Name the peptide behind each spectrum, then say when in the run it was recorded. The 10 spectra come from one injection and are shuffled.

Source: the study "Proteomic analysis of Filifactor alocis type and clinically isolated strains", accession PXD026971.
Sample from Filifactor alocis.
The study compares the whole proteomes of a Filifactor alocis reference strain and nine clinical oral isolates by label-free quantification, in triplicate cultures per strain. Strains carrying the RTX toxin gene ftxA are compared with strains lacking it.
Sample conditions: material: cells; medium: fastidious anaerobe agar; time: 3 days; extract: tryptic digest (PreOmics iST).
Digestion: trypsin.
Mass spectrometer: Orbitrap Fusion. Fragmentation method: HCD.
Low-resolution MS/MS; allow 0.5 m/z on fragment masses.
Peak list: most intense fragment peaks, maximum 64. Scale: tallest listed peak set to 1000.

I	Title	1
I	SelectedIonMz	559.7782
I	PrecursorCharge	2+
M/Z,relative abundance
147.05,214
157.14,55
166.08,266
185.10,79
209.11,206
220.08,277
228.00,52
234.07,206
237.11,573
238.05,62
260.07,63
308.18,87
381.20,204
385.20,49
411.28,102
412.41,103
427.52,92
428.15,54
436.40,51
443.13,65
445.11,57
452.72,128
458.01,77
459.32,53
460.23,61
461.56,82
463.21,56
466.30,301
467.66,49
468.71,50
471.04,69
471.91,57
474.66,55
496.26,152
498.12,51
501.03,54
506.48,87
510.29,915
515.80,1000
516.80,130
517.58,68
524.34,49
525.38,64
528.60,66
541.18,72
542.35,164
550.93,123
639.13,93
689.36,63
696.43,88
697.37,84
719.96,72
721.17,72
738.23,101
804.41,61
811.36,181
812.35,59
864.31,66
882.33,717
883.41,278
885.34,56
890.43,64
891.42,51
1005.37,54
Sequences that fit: {"VHADSIDFSK": "confident, 99%"}
Interpreted peaks: y1 = 147.05 | a2 = 209.11 | b2-NH3 = 220.08 | y2 = 234.07 | b2 = 237.11 | b3 = 308.18 | y3 = 381.20 | y4 = 496.26 | b5 or y9 2+ = 510.29 | p-H2O 2+ = 550.93 | y6 = 696.43 | b7 = 738.23 | y7 = 811.36 | y7 iso1 = 812.35 | y8-H2O = 864.31 | y8 = 882.33 | y8 iso1 = 883.41 | b8 = 885.34
Recorded at 36.0 min

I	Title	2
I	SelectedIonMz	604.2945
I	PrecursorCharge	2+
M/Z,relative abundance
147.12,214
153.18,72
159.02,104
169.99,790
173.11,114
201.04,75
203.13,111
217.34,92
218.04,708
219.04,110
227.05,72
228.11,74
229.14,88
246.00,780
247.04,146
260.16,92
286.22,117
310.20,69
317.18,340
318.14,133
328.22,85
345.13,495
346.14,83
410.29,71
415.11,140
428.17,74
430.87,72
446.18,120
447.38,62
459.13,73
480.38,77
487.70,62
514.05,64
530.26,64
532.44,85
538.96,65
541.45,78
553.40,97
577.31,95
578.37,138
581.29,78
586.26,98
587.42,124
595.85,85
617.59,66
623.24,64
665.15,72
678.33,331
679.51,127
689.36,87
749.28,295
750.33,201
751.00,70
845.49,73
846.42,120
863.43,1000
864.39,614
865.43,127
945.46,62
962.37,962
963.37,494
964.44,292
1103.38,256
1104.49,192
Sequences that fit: {"NMVNATMEGLK": "confident, 99%"}
Interpreted peaks: y1 = 147.12 | a2 = 218.04 | b2-H2O = 228.11 | b2-NH3 = 229.14 | b2 = 246.00 | y2 = 260.16 | y3 or a3 = 317.18 | b3-NH3 = 328.22 | b3 = 345.13 | y4-H2O = 428.17 | y4 = 446.18 | b4 = 459.13 | b5 = 530.26 | y5 = 577.31 | y6 = 678.33 | y6 iso1 = 679.51 | y7 = 749.28 | y8-H2O = 845.49 | y8-NH3 = 846.42 | y8 = 863.43 | y8 iso1 = 864.39 | y9-NH3 = 945.46 | y9 = 962.37 | y9 iso1 = 963.37
Recorded at 55.4 min

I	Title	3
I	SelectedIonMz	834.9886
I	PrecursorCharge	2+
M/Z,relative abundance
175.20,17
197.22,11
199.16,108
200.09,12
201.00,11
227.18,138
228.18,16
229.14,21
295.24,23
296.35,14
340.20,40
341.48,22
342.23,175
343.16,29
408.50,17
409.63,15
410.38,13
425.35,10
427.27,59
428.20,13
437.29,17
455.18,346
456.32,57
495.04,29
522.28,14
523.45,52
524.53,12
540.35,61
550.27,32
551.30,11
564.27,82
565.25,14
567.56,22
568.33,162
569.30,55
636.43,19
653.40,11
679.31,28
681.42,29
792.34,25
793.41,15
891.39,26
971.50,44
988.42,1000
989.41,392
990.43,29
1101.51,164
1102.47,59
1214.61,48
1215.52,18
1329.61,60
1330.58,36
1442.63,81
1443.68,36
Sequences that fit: {"IILDLLPVLDNFQR": "confident, 99%"}
Interpreted peaks: a2 = 199.16 | b2 = 227.18 | b3 = 340.20 | a4 = 427.27 | b4 = 455.18 | b4 iso1 = 456.32 | a5 = 540.35 | b5-H2O = 550.27 | b5-H2O iso1 = 551.30 | y4 = 564.27 | y4 iso1 = 565.25 | b5 = 568.33 | b5 iso1 = 569.30 | y5 = 679.31 | b6 = 681.42 | y6 = 792.34 | y6 iso1 = 793.41 | y7 = 891.39 | y8-NH3 = 971.50 | y8 = 988.42 | y8 iso1 = 989.41 | y9 = 1101.51 | y9 iso1 = 1102.47 | y10 = 1214.61 | y10 iso1 = 1215.52 | y11 = 1329.61 | y11 iso1 = 1330.58 | y12 = 1442.63 | y12 iso1 = 1443.68
Recorded at 107.0 min

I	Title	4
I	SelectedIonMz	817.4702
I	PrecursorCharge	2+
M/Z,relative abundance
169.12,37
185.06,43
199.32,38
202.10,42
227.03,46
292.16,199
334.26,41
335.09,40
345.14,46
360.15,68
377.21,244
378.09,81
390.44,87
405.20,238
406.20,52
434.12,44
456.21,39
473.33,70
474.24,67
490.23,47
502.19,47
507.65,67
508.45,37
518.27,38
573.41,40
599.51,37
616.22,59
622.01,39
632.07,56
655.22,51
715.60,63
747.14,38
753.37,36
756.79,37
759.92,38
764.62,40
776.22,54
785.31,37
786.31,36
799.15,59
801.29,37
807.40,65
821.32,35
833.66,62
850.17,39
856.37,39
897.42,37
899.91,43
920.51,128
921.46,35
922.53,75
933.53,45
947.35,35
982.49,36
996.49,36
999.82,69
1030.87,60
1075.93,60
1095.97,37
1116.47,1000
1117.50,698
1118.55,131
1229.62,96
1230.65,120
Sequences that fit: {"AGYIIPVVITVFADR": "confident, 99%"}
Interpreted peaks: b3 = 292.16 | a4 = 377.21 | b4 = 405.20 | b4 iso1 = 406.20 | b5 = 518.27 | y8 = 920.51 | y8 iso1 = 921.46 | y10 = 1116.47 | y10 iso1 = 1117.50 | y11 = 1229.62
Recorded at 105.8 min

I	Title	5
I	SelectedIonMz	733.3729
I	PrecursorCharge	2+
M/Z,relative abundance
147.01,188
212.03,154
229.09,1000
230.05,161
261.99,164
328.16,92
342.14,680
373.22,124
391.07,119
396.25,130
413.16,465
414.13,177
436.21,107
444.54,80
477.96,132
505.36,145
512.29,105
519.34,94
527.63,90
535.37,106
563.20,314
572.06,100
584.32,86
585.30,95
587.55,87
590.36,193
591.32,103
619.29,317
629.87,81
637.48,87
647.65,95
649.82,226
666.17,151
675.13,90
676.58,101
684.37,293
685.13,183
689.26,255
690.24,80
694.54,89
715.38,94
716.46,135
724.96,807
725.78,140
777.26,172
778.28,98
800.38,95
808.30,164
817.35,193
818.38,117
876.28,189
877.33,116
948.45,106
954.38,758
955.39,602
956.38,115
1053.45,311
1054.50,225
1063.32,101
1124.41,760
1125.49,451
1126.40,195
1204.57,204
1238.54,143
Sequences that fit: {"NNIAVHQVAQEDK": "confident, 99%"}
Interpreted peaks: y1 = 147.01 | b2-NH3 = 212.03 | b2 = 229.09 | y2 = 261.99 | b3 = 342.14 | y3 = 391.07 | b4 = 413.16 | b4 iso1 = 414.13 | y8 2+ = 477.96 | b5 = 512.29 | y10 2+ = 563.20 | y5 = 590.36 | y11 2+ = 619.29 | y12 2+ = 676.58 | y6 = 689.26 | y6 iso1 = 690.24 | b7 = 777.26 | b7 iso1 = 778.28 | y7 = 817.35 | y7 iso1 = 818.38 | b8 = 876.28 | b8 iso1 = 877.33 | y8 = 954.38 | y9 = 1053.45 | y9 iso1 = 1054.50 | y10 = 1124.41 | y10 iso1 = 1125.49 | b11 = 1204.57
Recorded at 26.3 min

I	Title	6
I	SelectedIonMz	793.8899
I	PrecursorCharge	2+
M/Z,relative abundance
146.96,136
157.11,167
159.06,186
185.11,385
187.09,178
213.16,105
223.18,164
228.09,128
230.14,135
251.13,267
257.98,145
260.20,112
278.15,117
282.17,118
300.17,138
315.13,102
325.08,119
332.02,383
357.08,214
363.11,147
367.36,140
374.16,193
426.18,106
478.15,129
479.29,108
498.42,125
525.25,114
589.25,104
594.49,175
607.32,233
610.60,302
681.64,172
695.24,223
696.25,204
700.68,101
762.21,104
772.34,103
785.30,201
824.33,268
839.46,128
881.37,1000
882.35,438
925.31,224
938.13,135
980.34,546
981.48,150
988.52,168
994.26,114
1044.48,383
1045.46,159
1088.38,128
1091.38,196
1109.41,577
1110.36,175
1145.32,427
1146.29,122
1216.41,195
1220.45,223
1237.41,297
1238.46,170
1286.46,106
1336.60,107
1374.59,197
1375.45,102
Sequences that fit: {"YSVQEVGETGYNIK": "confident, 99%"}
Interpreted peaks: y1 = 146.96 | a2 = 223.18 | b2 = 251.13 | y2 = 260.20 | b3-H2O = 332.02 | y3-NH3 = 357.08 | y3 = 374.16 | b4 = 478.15 | b5-H2O = 589.25 | y5 = 594.49 | b5 = 607.32 | y6 = 695.24 | y7 = 824.33 | y8 = 881.37 | y8 iso1 = 882.35 | y9 = 980.34 | y9 iso1 = 981.48 | y10-H2O = 1091.38 | y10 = 1109.41 | y10 iso1 = 1110.36 | y11-NH3 = 1220.45 | y11 = 1237.41 | y11 iso1 = 1238.46 | y12 = 1336.60
Recorded at 58.2 min

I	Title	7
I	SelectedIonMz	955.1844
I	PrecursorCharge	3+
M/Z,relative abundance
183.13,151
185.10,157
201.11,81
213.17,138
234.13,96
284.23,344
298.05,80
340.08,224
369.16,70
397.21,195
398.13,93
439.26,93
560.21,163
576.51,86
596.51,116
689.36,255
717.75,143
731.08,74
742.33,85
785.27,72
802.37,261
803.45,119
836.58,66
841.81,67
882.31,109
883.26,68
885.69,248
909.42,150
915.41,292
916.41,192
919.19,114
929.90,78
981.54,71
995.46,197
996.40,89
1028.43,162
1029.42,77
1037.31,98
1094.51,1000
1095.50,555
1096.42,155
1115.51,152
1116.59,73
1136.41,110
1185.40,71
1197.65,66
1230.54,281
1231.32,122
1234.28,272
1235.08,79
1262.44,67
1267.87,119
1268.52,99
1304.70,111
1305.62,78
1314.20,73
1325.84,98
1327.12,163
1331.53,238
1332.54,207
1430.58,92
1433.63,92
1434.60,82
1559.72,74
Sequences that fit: {"LVALPSREEVPIEVTDSLIIEYYSK": "confident, 99%"}
Interpreted peaks: a2 = 185.10 | b2 = 213.17 | y2 = 234.13 | b3 = 284.23 | b4 or y3 = 397.21 | y4 = 560.21 | b11 2+ = 596.51 | y5 = 689.36 | b13 2+ = 717.75 | y6-NH3 = 785.27 | y6 = 802.37 | y6 iso1 = 803.45 | y15 2+ = 885.69 | b17-H2O 2+ = 909.42 | y7 = 915.41 | y7 iso1 = 916.41 | b9 = 995.46 | b9 iso1 = 996.40 | y8 = 1028.43 | y8 iso1 = 1029.42 | b10 = 1094.51 | b10 iso1 = 1095.50 | y9 = 1115.51 | y9 iso1 = 1116.59 | y20 2+ = 1185.40 | y10 = 1230.54 | b22 2+ or y21 2+ = 1234.28 | b12 = 1304.70 | b12 iso1 = 1305.62 | y11 = 1331.53 | y11 iso1 = 1332.54 | y12 = 1430.58 | b13 = 1433.63 | b13 iso1 = 1434.60 | y13 = 1559.72
Recorded at 97.7 min

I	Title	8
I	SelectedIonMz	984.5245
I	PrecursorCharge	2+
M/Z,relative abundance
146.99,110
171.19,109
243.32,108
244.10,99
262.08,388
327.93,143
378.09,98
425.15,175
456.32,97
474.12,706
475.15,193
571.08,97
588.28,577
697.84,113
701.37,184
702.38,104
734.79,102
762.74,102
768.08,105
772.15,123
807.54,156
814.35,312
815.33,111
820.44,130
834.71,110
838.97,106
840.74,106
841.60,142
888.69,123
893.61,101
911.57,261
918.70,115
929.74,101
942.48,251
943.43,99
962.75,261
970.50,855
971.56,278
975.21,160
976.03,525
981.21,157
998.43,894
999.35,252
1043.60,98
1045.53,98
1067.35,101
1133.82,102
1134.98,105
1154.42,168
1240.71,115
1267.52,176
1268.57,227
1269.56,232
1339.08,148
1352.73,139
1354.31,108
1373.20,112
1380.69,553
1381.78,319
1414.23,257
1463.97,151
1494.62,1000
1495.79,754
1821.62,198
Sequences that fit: {"TNTLIRDGVPSIINPDDK": "confident, 98%"}
Interpreted peaks: y1 = 146.99 | y2 = 262.08 | y4 = 474.12 | y4 iso1 = 475.15 | y5-NH3 = 571.08 | y5 = 588.28 | y6 = 701.37 | y6 iso1 = 702.38 | y7 or b7 = 814.35 | b17 2+ = 911.57 | a9 = 942.48 | b9 = 970.50 | b9 iso1 = 971.56 | y9 = 998.43 | y9 iso1 = 999.35 | b10 = 1067.35 | y11 or b11 = 1154.42 | b12 = 1267.52 | y12 = 1269.56 | a13 = 1352.73 | b13 = 1380.69 | b13 iso1 = 1381.78 | b14 = 1494.62 | b14 iso1 = 1495.79 | b17 = 1821.62
Recorded at 67.6 min

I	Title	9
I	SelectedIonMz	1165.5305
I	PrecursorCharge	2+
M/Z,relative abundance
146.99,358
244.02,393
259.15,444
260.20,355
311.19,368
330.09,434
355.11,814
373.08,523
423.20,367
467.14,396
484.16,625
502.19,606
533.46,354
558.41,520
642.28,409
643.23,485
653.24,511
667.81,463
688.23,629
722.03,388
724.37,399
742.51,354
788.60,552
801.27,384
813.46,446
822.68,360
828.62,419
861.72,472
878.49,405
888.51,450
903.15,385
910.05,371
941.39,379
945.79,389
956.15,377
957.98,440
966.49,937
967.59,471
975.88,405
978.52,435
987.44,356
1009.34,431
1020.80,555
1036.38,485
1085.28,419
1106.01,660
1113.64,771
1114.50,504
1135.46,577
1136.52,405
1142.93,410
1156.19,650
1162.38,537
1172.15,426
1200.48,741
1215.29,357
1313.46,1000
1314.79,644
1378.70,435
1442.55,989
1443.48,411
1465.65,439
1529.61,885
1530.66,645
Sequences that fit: {"ENEEWLSELSM[Oxidation]SQAEQYIK": "confident, 99%"}
Interpreted peaks: y1 = 146.99 | b2 = 244.02 | b3-H2O = 355.11 | b3 = 373.08 | y3 = 423.20 | b4-H2O = 484.16 | b4 = 502.19 | b5 = 688.23 | y12 2+ = 722.03 | b6 = 801.27 | b7 = 888.51 | y8 = 966.49 | y8 iso1 = 967.59 | y9 = 1113.64 | y9 iso1 = 1114.50 | p-H2O 2+ = 1156.19 | y10 = 1200.48 | y11 = 1313.46 | y12 = 1442.55 | y12 iso1 = 1443.48 | y13 = 1529.61 | y13 iso1 = 1530.66
Recorded at 88.3 min

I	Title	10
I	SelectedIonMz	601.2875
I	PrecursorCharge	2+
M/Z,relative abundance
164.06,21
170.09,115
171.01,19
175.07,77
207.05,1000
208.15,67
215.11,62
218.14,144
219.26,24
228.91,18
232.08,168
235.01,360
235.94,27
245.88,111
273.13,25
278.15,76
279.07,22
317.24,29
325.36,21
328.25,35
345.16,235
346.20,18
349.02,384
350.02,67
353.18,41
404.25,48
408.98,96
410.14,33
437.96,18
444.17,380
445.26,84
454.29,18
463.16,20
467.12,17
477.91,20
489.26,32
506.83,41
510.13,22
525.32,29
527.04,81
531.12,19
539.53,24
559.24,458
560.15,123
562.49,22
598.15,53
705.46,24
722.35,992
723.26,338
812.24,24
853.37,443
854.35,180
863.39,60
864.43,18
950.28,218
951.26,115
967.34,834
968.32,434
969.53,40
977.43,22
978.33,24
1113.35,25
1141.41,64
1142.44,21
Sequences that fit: {"AYNMYDVLGR": "confident, 99%"}
Interpreted peaks: y1 = 175.07 | a2 = 207.05 | y2-NH3 = 215.11 | y2 = 232.08 | b2 = 235.01 | y3 = 345.16 | b3 = 349.02 | b3 iso1 = 350.02 | y4 = 444.17 | y4 iso1 = 445.26 | b4-NH3 = 463.16 | y5 = 559.24 | y5 iso1 = 560.15 | y6 = 722.35 | y6 iso1 = 723.26 | y7 = 853.37 | y7 iso1 = 854.35 | y8-NH3 = 950.28 | y8-NH3 iso1 = 951.26 | y8 = 967.34 | y8 iso1 = 968.32 | y9-NH3 = 1113.35
Recorded at 70.1 min